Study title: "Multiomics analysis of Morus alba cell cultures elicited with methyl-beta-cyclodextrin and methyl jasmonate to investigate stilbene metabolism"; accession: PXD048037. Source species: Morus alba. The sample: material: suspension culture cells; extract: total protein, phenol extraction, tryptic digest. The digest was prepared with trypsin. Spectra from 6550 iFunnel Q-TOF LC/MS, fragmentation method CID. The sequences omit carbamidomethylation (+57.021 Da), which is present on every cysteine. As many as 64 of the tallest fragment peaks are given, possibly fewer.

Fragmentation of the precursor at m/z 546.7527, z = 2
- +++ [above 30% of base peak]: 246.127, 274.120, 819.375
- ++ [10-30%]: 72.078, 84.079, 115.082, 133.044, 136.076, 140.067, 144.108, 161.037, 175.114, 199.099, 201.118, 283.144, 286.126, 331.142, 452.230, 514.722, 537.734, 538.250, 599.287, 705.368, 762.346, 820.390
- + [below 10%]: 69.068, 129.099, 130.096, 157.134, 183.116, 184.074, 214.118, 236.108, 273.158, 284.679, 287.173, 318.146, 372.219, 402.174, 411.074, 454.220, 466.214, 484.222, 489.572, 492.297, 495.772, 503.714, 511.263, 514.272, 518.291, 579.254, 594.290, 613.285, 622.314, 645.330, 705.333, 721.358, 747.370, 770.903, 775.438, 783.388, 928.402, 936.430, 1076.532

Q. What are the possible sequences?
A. CLGYFYNR, near certain, 98%

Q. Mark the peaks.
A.
mz,ion
819.375,y6
246.127,a2
274.120,b2
136.076,imm. Y
331.142,b3
133.044,a1
599.287,y4
452.230,y3
762.346,y5
537.734,precursor-H2O++